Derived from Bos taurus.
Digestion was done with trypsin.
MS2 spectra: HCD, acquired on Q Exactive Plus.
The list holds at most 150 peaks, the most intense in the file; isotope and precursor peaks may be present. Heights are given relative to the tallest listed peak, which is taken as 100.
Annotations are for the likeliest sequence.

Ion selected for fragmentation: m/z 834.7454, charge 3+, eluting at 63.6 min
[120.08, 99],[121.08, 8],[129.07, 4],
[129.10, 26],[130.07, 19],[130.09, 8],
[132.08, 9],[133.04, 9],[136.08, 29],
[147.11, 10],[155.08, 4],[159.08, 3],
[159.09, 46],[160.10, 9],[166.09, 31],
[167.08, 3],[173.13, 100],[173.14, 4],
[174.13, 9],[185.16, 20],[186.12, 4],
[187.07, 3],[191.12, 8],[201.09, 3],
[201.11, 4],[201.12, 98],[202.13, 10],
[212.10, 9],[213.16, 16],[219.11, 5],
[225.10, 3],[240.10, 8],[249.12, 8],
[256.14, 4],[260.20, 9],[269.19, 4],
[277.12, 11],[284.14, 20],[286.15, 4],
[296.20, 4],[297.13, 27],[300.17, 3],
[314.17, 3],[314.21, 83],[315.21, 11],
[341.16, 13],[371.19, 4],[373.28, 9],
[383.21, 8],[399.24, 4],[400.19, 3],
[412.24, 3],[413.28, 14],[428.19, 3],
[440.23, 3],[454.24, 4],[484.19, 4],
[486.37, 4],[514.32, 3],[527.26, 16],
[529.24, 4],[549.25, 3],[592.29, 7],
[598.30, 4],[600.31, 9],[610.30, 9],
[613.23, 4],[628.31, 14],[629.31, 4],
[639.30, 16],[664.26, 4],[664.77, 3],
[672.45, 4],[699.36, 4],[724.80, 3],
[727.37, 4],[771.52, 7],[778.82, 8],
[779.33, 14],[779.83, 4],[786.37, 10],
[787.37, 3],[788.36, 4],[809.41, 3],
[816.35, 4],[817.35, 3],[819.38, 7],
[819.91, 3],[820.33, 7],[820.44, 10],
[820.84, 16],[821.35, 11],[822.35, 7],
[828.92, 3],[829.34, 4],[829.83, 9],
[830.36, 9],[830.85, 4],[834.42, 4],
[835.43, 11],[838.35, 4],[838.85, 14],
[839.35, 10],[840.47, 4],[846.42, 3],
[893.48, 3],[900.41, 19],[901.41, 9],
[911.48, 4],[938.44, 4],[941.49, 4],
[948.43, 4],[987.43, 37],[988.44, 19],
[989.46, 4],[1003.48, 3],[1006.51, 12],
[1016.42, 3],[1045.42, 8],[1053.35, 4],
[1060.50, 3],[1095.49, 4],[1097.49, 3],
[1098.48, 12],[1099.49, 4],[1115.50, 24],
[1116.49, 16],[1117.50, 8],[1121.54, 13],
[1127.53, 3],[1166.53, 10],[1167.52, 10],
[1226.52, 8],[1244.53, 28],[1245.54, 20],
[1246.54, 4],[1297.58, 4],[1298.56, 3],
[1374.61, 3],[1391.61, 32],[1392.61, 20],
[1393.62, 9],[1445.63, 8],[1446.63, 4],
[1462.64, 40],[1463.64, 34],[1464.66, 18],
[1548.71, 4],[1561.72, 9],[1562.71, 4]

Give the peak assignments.
F immonium (120.08), F immonium M+1 (121.08), internal GP (155.08), W immonium (159.09), W immonium M+1 (160.10), y1 (166.09), a2 (173.13), a2 M+1 (174.13), internal IV-CO (185.16), internal GE (187.07), internal AF-CO (191.12), b2 (201.12), b2 M+1 (202.13), internal IV (213.16), internal AF (219.11), internal FE-CO (249.12), internal PW-CO (256.14), internal FE (277.12), internal PW (284.14), internal WV (286.15), b3-H2O (296.20), y2 (297.13), b3 (314.21), b3 M+1 (315.21), internal GPW (341.16), internal PWV (383.21), b4 (413.28), internal SGPW (428.19), internal GPWV (440.23), internal PWVA (454.24), b5 (514.32), y9-H2O^2 (549.25), y5 (639.30), y6 (786.37), y6 M+1 (787.37), y7 (900.41), y7 M+1 (901.41), b9 (941.49), y8 (987.43), y8 M+1 (988.44), y9-H2O (1097.49), y9-NH3 (1098.48), y9-NH3 M+1 (1099.49), y9 (1115.50), y9 M+1 (1116.49), y9 M+2 (1117.50), y10-H2O (1226.52), y10 (1244.53), y10 M+1 (1245.54), y10 M+2 (1246.54), y11 (1391.61), y11 M+1 (1392.61), y11 M+2 (1393.62), y12-NH3 (1445.63), y12-NH3 M+1 (1446.63), y12 (1462.64), y12 M+1 (1463.64), y13 (1561.72)

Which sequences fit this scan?
SIIVTSGPWVAFEQSNFRGEMF
Confidence: 0.99

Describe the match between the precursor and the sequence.
theoretical_mz=834.7423; error=+3.8 ppm.

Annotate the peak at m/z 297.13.
Assignment for m/z 297.13: y2, i.e. the last 2 residues (MF), charge 1+.

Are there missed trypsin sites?
Yes; the enzyme missed 1, after R18.

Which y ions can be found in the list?
y1, y2, y5, y6, y7, y8, y9, y10, y11, y12 and y13.